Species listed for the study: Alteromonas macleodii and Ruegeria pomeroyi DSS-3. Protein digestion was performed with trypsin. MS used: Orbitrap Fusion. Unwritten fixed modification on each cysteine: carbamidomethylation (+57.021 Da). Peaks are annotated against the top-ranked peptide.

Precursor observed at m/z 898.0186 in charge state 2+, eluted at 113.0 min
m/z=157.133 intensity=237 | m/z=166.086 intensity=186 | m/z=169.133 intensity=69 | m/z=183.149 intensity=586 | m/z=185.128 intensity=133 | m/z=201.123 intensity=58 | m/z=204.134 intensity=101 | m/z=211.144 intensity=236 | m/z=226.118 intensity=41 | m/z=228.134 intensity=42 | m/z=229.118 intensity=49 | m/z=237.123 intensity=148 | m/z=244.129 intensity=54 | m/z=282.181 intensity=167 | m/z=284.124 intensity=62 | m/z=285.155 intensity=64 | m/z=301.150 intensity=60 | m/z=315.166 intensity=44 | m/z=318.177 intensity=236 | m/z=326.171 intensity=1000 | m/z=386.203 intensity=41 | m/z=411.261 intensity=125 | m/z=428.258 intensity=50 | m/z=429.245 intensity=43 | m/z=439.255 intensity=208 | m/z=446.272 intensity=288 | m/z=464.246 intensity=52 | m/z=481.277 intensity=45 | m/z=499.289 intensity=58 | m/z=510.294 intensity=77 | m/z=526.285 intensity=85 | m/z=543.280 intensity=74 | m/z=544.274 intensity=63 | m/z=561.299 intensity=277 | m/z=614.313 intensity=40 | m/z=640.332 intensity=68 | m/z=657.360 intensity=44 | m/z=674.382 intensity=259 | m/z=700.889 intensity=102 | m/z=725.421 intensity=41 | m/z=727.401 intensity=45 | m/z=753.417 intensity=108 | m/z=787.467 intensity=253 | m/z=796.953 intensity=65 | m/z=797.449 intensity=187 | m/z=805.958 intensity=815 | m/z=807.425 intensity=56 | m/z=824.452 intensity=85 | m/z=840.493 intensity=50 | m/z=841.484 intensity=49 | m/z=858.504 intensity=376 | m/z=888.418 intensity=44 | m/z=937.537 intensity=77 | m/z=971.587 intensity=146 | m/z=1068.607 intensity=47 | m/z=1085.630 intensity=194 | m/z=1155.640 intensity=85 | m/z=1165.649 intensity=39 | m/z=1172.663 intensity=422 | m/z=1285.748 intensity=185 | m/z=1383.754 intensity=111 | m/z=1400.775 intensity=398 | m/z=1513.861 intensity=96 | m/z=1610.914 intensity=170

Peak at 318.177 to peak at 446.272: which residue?
Observed difference: 128.095. Matching residue: lysine (K). Residue mass: 128.095.

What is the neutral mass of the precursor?
Neutral mass = 2 × (m/z − 1.00728) = 1794.023 Da.

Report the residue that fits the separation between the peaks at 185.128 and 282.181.
Delta = 97.053; match: proline (P) (residue mass 97.053).

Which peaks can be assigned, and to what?
204.134 y2, 318.177 y3, 446.272 y4, 561.299 y5, 674.382 y6, 787.467 y7, 858.504 y8, 971.587 y9, 1085.630 y10, 1172.663 y11, 1285.748 y12, 1400.775 y13, 700.889 y13^2+, 1513.861 y14, 1610.914 y15, 805.958 y15^2+, 185.128 b2, 282.181 b3, 510.294 b5, 824.452 b8, 937.537 b9, 301.150 y3-NH3, 428.258 y4-H2O, 429.245 y4-NH3, 544.274 y5-NH3, 657.360 y6-NH3, 840.493 y8-H2O, 841.484 y8-NH3, 1068.607 y10-NH3, 1155.640 y11-NH3, 1383.754 y13-NH3, 796.953 y15-H2O^2+, 797.449 y15-NH3^2+, 807.425 b8-NH3, 157.133 a2, 183.149 internal-LP-CO, 201.123 internal-LS, 211.144 internal-LP, 228.134 internal-NL, 229.118 internal-ID, 244.129 internal-DK, 315.166 internal-LSN, 326.171 internal-PID, 386.203 internal-SNLA, 439.255 internal-LPID, 526.285 internal-PIDLS, 640.332 internal-PIDLSN

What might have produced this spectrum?
1. ALPIDLSNLALLDKNGK (near certain)